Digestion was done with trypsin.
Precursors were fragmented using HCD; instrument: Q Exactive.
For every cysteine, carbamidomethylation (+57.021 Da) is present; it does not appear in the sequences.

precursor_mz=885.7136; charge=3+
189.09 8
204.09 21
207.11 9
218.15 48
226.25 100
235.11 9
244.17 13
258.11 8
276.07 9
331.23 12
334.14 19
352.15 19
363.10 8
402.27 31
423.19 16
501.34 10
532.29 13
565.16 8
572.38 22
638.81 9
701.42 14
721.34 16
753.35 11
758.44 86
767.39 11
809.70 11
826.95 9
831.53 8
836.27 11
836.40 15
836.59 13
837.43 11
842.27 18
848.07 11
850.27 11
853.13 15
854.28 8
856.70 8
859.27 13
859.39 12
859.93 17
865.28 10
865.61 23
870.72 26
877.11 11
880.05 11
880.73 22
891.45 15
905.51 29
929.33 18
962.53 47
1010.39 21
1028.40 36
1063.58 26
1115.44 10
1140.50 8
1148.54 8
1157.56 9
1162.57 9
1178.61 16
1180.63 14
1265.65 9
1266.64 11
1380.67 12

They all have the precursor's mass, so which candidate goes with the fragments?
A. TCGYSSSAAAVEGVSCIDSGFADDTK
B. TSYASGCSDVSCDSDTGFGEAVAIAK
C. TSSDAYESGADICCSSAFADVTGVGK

B, TSYASGCSDVSCDSDTGFGEAVAIAK. b and y ions matched in the spectrum: 1 for A, 20 for B and 1 for C.

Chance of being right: 99%
Explained peaks: 189.09 [b(2)], 207.11 [YA-CO internal], 218.15 [y(2)], 235.11 [YA internal], 258.11 [GEA internal], 276.07 [CD internal], 331.23 [y(3)], 334.14 [b(3)-H2O], 352.15 [b(3)], 363.10 [CSD internal], 402.27 [y(4)], 423.19 [b(4)], 501.34 [y(5)], 532.29 [y(11)^2+], 572.38 [y(6)], 701.42 [y(7)], 758.44 [y(8)], 880.05 [p-NH3^3+], 905.51 [y(9)], 929.33 [b(9)], 962.53 [y(10)], 1010.39 [b(10)-H2O], 1028.40 [b(10)], 1063.58 [y(11)], 1115.44 [b(11)], 1178.61 [y(12)], 1265.65 [y(13)], 1266.64 [y(13) isotope], 1380.67 [y(14)]